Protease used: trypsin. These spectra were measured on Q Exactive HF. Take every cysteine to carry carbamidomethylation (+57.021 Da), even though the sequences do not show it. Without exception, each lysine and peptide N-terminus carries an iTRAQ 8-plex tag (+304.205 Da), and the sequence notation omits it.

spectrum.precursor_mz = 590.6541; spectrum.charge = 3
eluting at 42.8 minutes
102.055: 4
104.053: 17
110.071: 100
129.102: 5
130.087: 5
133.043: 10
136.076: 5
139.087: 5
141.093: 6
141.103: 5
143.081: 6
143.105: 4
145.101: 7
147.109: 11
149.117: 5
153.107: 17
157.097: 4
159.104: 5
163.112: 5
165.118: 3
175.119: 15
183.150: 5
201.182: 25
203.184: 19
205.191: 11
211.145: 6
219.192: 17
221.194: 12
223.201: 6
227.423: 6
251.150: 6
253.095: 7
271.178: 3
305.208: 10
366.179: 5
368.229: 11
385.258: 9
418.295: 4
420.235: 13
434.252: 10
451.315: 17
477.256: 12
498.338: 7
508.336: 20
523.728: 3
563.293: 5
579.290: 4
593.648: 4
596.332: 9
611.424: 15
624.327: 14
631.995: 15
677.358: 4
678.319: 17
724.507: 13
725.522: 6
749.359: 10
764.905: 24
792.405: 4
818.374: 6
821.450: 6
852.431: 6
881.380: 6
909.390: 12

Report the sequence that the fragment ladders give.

The neutral mass of the precursor (m/z 590.6541, 3+) is 1768.940 Da.

y ladder, starting at 19.018 for water plus a proton, read from the C-terminus:
y1 175.119: +156.101 = R
y3 385.258: +210.139 = a mass that would fit L/I + P
y4 498.338: +113.080 = L/I
y5 611.424: +113.086 = L/I
y6 724.507: +113.083 = L/I
How far from the last y ion to MH+? 1045.44 = residues left unassigned

Beginning at a proton (1.007), read the b ions from the N-terminus:
b1 434.252: +433.245 = E with the terminal +304.21
b2 563.293: +129.041 = E
b3 678.319: +115.026 = D
b4 749.359: +71.040 = A
b5 909.390: +160.031 = C(+57.02)

The complement of y 724.507 lies 137.06 from b 909.390: H

These singly charged ions give only part of the sequence: EEDACHLLL<210.139>R. Any L could be I.

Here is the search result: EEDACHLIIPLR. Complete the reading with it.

210.139: PL, 210.137 by calculation
Total: 1768.945 Da calculated, 1768.940 Da from the precursor.

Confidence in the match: very high
Fragment annotation:
175.119  y1
385.258  y3
498.338  y4
611.424  y5
724.507  y6
434.252  b1
563.293  b2
678.319  b3
749.359  b4
909.390  b5
523.728  b6++
271.178  y2-NH3
368.229  y3-NH3
102.055  immonium E
110.071  immonium H
133.043  immonium C(cam)